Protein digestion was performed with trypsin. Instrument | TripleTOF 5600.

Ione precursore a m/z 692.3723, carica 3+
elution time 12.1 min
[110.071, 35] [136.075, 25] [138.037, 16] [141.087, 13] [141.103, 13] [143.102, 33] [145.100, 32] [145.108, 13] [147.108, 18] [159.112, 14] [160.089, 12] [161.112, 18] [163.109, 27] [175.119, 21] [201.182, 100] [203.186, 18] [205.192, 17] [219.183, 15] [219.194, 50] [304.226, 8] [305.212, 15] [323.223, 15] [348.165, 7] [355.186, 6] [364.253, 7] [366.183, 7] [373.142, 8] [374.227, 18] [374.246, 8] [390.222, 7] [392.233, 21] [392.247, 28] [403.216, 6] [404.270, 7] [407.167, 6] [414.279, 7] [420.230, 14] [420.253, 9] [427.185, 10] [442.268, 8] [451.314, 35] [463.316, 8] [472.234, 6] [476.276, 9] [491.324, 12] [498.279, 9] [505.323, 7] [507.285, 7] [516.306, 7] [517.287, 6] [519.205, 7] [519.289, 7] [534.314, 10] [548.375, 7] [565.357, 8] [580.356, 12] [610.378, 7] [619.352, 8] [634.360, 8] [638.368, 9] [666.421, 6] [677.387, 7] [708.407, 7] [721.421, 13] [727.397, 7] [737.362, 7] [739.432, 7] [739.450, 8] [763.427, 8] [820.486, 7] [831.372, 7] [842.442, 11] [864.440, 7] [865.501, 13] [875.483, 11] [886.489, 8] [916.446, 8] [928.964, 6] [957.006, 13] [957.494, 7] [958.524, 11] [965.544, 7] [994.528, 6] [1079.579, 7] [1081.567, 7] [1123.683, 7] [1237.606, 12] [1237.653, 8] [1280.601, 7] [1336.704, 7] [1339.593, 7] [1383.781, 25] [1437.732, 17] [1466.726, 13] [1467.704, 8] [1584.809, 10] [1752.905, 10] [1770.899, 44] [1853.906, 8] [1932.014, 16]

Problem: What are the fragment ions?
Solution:
y1 +K[+304.2054]	451.314
y2 +E	580.356
y4 +ER	865.501
y5 +E	994.528
y7 +NE	1237.653
y8 +V	1336.704
y9 +T	1437.732
y10 +F	1584.809
y11 2+ +V	842.442
b1 +[+304.2054]-S	392.247
b3 +VF	638.368
b4 +T	739.432
b7 +VNE	1081.567
b4-H2O	721.421
b5-H2O	820.486
a1	364.253
a2	463.316
a3	610.378
cleaved tag	305.212

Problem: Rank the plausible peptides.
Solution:
1) [+304.2054]-SVFTVNEEEREK[+304.2054]: 99%

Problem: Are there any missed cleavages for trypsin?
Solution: It contains 1, located after R10.

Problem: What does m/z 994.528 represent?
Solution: That peak, m/z 994.528, is y5: the last 5 residues (EEREK), charge 1+.

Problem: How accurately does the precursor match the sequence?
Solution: With a calculated m/z of 692.3791, the error comes to -9.9 ppm.